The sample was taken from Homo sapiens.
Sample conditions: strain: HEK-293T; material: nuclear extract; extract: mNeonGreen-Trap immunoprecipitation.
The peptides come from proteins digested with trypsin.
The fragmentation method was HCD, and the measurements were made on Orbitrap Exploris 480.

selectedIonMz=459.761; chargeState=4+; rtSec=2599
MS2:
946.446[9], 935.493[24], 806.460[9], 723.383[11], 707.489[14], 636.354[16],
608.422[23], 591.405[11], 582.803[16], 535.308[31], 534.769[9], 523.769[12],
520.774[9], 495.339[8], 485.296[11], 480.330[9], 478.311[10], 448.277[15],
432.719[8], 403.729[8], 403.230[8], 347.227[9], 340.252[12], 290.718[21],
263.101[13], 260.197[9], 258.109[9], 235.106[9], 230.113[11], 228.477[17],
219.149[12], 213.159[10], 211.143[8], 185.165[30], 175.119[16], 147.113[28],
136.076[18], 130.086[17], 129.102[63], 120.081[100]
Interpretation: KRPLIVFDGSSTSTSIK (99%)
Calculated mass: 1835.0153 Da | Matched intensity: 66% | Cleavages seen: 11 of 16 | Protein match: Ashwin (C2orf49, Q9BVC5) | Protein positions: 98-114 | Species: Homo sapiens | Neutral mass: 1835.015 Da
Fragment assignments: immonium F 120.081, y1-H2O+ 129.102, y1-NH3+ 130.086, y1+ 147.113, int IV-CO 185.165, int PL 211.143, int IV 213.159, int FD-CO 235.106, y2+ 260.197, int FD 263.101, y3+ 347.227, y4+ 448.277, b4-NH3+ 478.311, int RPLI 480.330, b8++ 485.296, b4+ 495.339, y5+ 535.308, b5-NH3+ 591.405, b5+ 608.422, y6+ 636.354, b6+ 707.489, y7+ 723.383